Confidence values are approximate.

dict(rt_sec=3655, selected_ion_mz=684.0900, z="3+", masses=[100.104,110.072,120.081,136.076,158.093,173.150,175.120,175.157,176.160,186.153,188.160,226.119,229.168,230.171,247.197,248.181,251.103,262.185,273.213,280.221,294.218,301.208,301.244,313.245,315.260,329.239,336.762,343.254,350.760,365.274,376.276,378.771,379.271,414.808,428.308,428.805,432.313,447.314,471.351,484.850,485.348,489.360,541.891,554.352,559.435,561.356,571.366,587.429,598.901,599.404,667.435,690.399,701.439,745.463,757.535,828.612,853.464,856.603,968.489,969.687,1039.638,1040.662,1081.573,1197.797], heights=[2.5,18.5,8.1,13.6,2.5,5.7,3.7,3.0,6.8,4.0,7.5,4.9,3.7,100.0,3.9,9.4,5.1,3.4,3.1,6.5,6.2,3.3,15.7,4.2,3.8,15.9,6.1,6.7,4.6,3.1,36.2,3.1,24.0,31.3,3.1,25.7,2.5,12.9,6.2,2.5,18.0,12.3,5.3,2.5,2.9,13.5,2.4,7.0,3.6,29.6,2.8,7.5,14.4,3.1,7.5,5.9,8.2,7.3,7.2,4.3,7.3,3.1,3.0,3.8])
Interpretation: [+229.1629]-K[+229.1629]IGVLLDYENAK[+229.1629] 0.99
Chemical formula: C86[13C]12H163N18[15N]3O25
Precursor mass error: +1.9 ppm
Share of listed intensity explained: 58%
From protein: Fibronectin type III and SPRY domain-containing protein 2 (Fsd2, Q8BZ52)
Residues: 655-666
Species: Mus musculus
Residues whose order the peaks leave open: none
Assigned peaks:
376.276 → y1
447.314 → y2
561.356 → y3
690.399 → y4
853.464 → y5
968.489 → y6
1081.573 → y7
587.429 → b1
294.218 → b1^2
350.760 → b2^2
757.535 → b3
379.271 → b3^2
856.603 → b4
428.805 → b4^2
969.687 → b5
485.348 → b5^2
541.891 → b6^2
1197.797 → b7
599.404 → b7^2
745.463 → b9^2
559.435 → a1
828.612 → a4
136.076 → imm. Y
230.171 → cleaved tag
Probable second peptide in the scan: [+229.1629]-VPAGLPDLK[+229.1629], charge 2, m/z 684.44; its peaks: y2 489.360, b4 554.352, b5 667.435, y4 701.439, y8 1039.638

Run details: The sample was sourced from Mus musculus. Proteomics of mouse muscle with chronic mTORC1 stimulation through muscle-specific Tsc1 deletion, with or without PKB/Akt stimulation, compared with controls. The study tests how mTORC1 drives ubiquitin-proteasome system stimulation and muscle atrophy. The sample: material: skeletal muscle. The protease used was trypsin. The mass spectrometer used for acquisition was Q Exactive HF.